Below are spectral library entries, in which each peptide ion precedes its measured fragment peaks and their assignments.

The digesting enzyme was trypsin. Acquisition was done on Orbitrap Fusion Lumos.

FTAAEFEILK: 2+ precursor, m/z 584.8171
(120.08, 97) [immonium F] (129.10, 6) [y(1)-H2O+]
(131.12, 8) (145.10, 6) [TA-CO internal]
(147.11, 10) [y(1)+] (173.09, 7) [TA internal]
(175.12, 8) (176.11, 55)
(221.13, 64) [a(2)+] (231.11, 41) [b(2)-H2O+]
(244.09, 6) (249.12, 23) [b(2)+]
(260.20, 13) [y(2)+] (272.12, 7) [AAE internal]
(277.12, 10) [EF internal] (302.15, 21) [b(3)-H2O+]
(326.18, 6) (331.22, 9)
(343.21, 12) (373.28, 9) [y(3)+]
(406.16, 6) [EFE internal] (472.19, 6)
(477.19, 13) [AEFE internal] (485.79, 10)
(502.32, 7) [y(4)+] (541.63, 6)
(548.23, 18) (590.28, 9)
(607.34, 11) (649.39, 23) [y(5)+]
(661.32, 15) (671.86, 12)
(728.40, 6) (756.91, 63)
(778.43, 27) [y(6)+] (812.43, 20)
(820.94, 7) (849.47, 45) [y(7)+]
(920.51, 100) [y(8)+] (1021.55, 27) [y(9)+]
Confidence: 99%

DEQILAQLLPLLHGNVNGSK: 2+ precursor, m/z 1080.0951
(101.07, 22) [immonium Q] (120.08, 18)
(242.15, 43) [QI internal] (245.08, 19) [b(2)+]
(253.13, 19) (267.15, 27)
(295.14, 56) (299.17, 66)
(356.19, 17) (373.13, 90) [b(3)+]
(389.22, 15) (408.23, 17)
(410.20, 21) (412.25, 22)
(427.23, 15) (429.21, 21)
(446.24, 18) (465.25, 17)
(486.22, 50) [b(4)+] (523.29, 15)
(536.28, 15) (565.31, 15)
(576.28, 23) (593.31, 33)
(599.31, 17) [b(5)+] (661.37, 20)
(670.34, 23) [b(6)+] (675.34, 29) [y(7)+]
(678.40, 22) (696.35, 16)
(706.39, 22) (812.40, 37) [y(8)+]
(911.48, 17) [b(8)+] (925.48, 16) [y(9)+]
(1118.59, 15) [y(11)-NH3+] (1135.62, 100) [y(11)+]
(1248.70, 32) [y(12)+] (1361.78, 20) [y(13)+]
(1471.83, 17) [y(14)-H2O+] (1560.88, 23) [y(15)+]
Confidence: 99%

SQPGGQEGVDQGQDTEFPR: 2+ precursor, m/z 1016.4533
(103.68, 6) (105.07, 17)
(109.68, 6) (138.48, 8)
(145.05, 9) (155.08, 10) [PG internal]
(175.12, 13) [y(1)+] (176.08, 10)
(183.87, 10) (212.10, 15) [PGG internal]
(216.10, 29) [b(2)+] (229.13, 13)
(255.15, 16) [y(2)-NH3+] (272.17, 43) [y(2)+]
(340.16, 51) [QPGG internal] (405.54, 12)
(419.24, 34) [y(3)+] (469.21, 17) [PGGQE internal]
(512.20, 14) (597.30, 19)
(649.33, 80) [y(5)+] (667.82, 13)
(843.42, 14) (900.39, 16) [y(17)-NH3++]
(949.43, 65) [y(8)+] (1060.48, 29)
(1061.47, 14) (1077.49, 67) [y(9)+]
(1192.52, 100) [y(10)+] (1348.61, 35) [y(12)+]
(1349.60, 36) (1477.67, 21)
(1816.80, 97) [y(17)+]
Confidence: 99%

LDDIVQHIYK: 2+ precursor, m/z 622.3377
(110.07, 9) [immonium H] (129.10, 9) [y(1)-H2O+]
(130.09, 9) [y(1)-NH3+] (147.11, 19) [y(1)+]
(183.11, 16) (201.12, 46) [a(2)+]
(223.16, 8) [HI-CO internal] (229.12, 36) [b(2)+]
(251.15, 14) [HI internal] (266.12, 7) [QH internal]
(310.18, 29) [y(2)+] (344.14, 100) [b(3)+]
(362.18, 5) (365.19, 23) [VQH internal]
(379.21, 12) [QHI internal] (411.22, 8)
(423.26, 13) [y(3)+] (429.23, 19) [a(4)+]
(443.21, 8) [DDIV internal] (450.28, 6)
(457.23, 7) [b(4)+] (478.28, 22) [IVQH internal]
(560.32, 35) [y(4)+] (591.36, 6)
(593.30, 17) (641.34, 7)
(670.37, 10) (671.35, 19) [y(5)-NH3+]
(688.38, 34) [y(5)+] (706.39, 14)
(708.33, 15) (787.45, 84) [y(6)+]
(793.42, 9) [a(7)+] (821.41, 27) [b(7)+]
(869.45, 6) (900.53, 28) [y(7)+]
(934.50, 10) [b(8)+] (984.48, 7)
(1015.55, 51) [y(8)+] (1130.58, 57) [y(9)+]
Confidence: 99%